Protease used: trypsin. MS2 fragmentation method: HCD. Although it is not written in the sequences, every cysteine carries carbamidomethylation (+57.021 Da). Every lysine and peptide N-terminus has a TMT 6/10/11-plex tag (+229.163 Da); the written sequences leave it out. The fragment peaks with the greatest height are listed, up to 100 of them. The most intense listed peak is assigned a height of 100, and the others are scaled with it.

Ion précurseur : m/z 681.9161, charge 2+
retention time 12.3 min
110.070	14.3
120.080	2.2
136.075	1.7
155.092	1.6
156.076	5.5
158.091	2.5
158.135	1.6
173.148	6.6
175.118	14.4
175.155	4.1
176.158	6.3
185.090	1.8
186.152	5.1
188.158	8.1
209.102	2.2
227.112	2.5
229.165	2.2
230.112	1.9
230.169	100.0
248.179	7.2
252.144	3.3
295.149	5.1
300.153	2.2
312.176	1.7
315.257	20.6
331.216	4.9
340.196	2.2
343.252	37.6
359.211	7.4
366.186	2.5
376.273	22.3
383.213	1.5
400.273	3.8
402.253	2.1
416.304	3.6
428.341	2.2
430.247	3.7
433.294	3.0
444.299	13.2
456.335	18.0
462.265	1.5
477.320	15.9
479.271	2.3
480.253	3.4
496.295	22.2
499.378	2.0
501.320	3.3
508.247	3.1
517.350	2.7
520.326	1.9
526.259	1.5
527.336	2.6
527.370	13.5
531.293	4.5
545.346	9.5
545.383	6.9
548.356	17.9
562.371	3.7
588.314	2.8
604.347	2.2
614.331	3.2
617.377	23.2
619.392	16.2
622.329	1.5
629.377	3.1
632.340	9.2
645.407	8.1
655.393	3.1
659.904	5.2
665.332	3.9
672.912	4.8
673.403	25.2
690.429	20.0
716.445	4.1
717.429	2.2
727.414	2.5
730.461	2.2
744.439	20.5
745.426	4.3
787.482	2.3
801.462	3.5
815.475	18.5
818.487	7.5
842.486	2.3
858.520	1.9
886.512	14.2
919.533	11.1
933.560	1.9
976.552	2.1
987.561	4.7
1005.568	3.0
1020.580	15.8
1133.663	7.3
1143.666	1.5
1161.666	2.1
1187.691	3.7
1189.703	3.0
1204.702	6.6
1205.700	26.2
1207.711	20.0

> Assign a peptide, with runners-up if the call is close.
LTTQAAATK
Confidence: 99%
Runners-up: -

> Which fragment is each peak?
376.273 -> y1, 477.320 -> y2, 548.356 -> y3, 619.392 -> y4, 690.429 -> y5, 818.487 -> y6, 919.533 -> y7, 1020.580 -> y8, 343.252 -> b1, 444.299 -> b2, 545.346 -> b3, 673.403 -> b4, 744.439 -> b5, 815.475 -> b6, 886.512 -> b7, 987.561 -> b8, 801.462 -> y6-NH3, 527.336 -> b3-H2O, 655.393 -> b4-H2O, 727.414 -> b5-NH3, 315.257 -> a1, 416.304 -> a2, 517.350 -> a3, 645.407 -> a4, 716.445 -> a5, 787.482 -> a6, 858.520 -> a7, 672.912 -> precursor-H2O++, 230.169 -> whole tag

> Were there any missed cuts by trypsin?
No missed sites.

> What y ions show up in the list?
y1, y2, y3, y4, y5, y6, y7 and y8.

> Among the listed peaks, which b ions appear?
b1, b2, b3, b4, b5, b6, b7 and b8.